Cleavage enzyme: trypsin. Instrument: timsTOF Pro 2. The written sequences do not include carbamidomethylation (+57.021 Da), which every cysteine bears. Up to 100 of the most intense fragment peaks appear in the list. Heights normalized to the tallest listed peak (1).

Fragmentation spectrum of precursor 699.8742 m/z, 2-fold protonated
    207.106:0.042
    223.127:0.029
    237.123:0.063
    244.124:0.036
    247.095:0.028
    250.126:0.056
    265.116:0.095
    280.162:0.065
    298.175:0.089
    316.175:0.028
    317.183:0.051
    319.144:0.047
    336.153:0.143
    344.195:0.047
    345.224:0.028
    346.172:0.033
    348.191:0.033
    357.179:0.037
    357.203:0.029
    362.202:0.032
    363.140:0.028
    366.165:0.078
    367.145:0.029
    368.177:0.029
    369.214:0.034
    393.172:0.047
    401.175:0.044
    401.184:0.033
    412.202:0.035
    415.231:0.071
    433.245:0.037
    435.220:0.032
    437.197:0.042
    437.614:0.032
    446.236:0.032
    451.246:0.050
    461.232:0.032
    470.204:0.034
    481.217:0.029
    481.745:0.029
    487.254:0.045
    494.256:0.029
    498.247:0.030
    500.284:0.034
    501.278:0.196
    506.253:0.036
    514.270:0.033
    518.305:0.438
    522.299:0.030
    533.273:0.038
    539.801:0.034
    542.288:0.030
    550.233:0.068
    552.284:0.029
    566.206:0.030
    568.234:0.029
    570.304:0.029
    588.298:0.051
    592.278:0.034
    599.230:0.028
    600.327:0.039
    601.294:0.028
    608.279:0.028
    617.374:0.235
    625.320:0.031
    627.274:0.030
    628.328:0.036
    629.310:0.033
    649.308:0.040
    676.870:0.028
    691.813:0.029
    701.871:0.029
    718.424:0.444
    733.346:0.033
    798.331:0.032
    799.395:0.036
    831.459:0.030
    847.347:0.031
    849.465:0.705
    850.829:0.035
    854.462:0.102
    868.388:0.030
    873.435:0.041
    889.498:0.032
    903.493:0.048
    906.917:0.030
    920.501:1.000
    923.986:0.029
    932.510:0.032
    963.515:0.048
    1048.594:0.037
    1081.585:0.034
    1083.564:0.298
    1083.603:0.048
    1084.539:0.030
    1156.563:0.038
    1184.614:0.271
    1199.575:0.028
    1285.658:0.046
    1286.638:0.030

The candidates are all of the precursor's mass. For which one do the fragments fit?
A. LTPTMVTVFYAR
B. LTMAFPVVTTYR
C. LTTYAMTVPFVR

C, LTTYAMTVPFVR. Matched b and y ions: 2 for A, 2 for B and 9 for C.

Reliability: high, 99%
Peaks accounted for: 920.50 y8 | 849.47 y7 | 718.42 y6 | 518.31 y4 | 1083.56 y9 | 1184.61 y10 | 617.37 y5 | 501.28 y4-NH3 | 336.15 int TYA | 265.12 int TY | 298.18 b3-H2O | 366.17 int TTY | 237.12 int TY-CO | 344.20 int VPF | 1285.66 y11 | 542.29 y9^2 | 831.46 y7-H2O